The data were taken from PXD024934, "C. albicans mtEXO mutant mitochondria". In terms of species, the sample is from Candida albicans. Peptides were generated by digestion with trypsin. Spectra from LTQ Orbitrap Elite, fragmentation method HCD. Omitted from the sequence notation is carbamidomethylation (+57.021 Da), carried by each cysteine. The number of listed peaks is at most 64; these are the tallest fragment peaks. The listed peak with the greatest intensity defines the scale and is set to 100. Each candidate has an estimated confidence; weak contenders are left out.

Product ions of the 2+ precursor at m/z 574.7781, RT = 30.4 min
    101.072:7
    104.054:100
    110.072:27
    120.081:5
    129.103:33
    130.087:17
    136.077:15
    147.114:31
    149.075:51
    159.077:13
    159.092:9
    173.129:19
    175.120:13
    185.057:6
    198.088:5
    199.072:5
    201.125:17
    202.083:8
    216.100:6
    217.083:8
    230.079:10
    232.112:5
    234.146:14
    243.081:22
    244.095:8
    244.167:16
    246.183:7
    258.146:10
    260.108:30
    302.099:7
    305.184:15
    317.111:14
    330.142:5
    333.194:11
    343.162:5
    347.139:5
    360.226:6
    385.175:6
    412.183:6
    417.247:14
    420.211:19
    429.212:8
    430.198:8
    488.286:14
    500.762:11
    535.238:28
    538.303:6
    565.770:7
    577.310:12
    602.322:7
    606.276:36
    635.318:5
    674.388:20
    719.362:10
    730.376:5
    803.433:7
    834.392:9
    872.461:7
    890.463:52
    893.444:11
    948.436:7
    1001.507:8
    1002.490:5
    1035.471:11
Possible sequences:
- SNLDIEENSK, probability 99%
PTMs: none | Precursor mass error: +5.2 ppm | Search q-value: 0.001 | Protein: DNA replication regulator Sld3 C-terminal domain-containing protein (CAALFM_C306630WA, A0A1D8PKJ1) | Order taken from the database: S1-N2, E6-N8
Assignments:
129.103,y1-H2O
130.087,y1-NH3
147.114,y1
185.057,b2-NH3
202.083,b2
234.146,y2
412.183,b4-H2O
430.198,b4
565.770,p-H2O++
606.276,y5
719.362,y6
834.392,y7